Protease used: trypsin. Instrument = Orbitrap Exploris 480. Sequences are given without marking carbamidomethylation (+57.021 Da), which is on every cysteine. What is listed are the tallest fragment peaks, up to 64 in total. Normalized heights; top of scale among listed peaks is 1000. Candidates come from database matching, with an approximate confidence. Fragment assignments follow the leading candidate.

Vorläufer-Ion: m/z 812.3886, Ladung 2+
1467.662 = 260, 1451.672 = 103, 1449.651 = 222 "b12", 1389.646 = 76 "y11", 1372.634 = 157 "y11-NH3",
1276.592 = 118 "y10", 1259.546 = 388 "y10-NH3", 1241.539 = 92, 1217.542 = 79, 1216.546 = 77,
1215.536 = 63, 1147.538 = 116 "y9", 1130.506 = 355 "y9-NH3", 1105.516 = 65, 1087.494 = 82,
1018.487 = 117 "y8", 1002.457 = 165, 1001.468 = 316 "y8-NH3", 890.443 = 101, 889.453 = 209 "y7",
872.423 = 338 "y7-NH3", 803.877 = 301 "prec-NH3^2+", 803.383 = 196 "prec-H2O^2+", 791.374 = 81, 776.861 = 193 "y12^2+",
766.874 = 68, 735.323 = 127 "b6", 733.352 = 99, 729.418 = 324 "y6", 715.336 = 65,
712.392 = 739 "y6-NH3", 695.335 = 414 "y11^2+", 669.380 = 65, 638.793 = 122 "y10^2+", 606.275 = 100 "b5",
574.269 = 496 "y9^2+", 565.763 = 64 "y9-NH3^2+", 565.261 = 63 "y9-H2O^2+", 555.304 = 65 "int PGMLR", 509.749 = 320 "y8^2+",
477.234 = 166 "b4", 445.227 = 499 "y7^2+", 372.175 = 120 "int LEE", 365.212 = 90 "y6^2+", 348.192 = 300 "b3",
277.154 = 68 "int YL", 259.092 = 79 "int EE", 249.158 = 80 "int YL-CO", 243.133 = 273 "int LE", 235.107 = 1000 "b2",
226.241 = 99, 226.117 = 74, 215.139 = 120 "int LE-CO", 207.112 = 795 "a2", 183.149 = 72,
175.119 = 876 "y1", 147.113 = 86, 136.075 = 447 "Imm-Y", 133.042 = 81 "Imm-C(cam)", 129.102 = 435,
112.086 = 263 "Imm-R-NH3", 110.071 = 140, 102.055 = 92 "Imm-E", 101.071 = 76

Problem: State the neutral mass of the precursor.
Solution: 1622.763 Da, calculated as (m/z − 1.00728) × 2.

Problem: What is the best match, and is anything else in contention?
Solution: AYLEEECPGMLRR
How sure: very likely, 90%

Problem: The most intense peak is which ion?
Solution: That peak, m/z 235.107, is b2: the first 2 residues (AY), charge 1+.

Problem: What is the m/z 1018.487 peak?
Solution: The peak at m/z 1018.487 is y8: the last 8 residues (ECPGMLRR), charge 1+.